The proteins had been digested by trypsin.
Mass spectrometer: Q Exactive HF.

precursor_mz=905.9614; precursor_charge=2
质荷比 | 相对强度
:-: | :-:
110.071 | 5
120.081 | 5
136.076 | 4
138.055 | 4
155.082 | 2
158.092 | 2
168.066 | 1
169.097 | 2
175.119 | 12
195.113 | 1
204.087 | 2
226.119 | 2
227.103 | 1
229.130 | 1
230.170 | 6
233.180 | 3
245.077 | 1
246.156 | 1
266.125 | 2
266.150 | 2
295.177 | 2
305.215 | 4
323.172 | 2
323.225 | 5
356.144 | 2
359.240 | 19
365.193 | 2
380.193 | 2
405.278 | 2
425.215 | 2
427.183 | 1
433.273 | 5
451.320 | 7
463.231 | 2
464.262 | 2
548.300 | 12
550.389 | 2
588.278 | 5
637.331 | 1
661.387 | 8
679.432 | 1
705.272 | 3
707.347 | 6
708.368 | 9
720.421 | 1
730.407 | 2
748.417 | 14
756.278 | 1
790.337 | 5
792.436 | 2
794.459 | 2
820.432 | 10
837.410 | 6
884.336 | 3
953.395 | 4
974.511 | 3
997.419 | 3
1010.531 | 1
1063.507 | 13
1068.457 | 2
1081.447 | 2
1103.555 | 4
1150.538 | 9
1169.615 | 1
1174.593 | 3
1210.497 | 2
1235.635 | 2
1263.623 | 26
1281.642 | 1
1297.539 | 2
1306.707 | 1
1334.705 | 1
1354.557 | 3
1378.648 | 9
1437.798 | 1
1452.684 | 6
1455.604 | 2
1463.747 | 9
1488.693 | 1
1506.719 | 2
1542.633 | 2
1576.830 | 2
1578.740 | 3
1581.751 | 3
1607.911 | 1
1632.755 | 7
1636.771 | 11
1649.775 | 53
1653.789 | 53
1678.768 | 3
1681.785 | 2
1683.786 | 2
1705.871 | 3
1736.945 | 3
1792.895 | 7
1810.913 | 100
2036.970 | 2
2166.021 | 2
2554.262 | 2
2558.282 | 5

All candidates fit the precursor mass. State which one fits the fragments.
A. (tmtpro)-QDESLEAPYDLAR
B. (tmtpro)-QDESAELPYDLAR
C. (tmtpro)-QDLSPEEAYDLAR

(tmtpro)-QDLSPEEAYDLAR, candidate C.

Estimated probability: 0.99
Annotated peaks:
136.076,Imm-Y
158.092,y_1-NH3+
175.119,y_1+
229.130,y_2-NH3+
246.156,y_2+
305.215,intact tag
356.144,int. PEE
359.240,y_3+
405.278,a_1+
427.183,int. PEEA
433.273,b_1+
548.300,b_2+
637.331,y_5+
661.387,b_3+
705.272,int. PEEAYD
708.368,y_6+
720.421,a_4+
730.407,b_4-H2O+
748.417,b_4+
837.410,y_7+
974.511,b_6+
1063.507,y_9+
1103.555,b_7+
1150.538,y_10+
1174.593,b_8+
1263.623,y_11+
1378.648,y_12+
1452.684,b_10+
1810.913,p+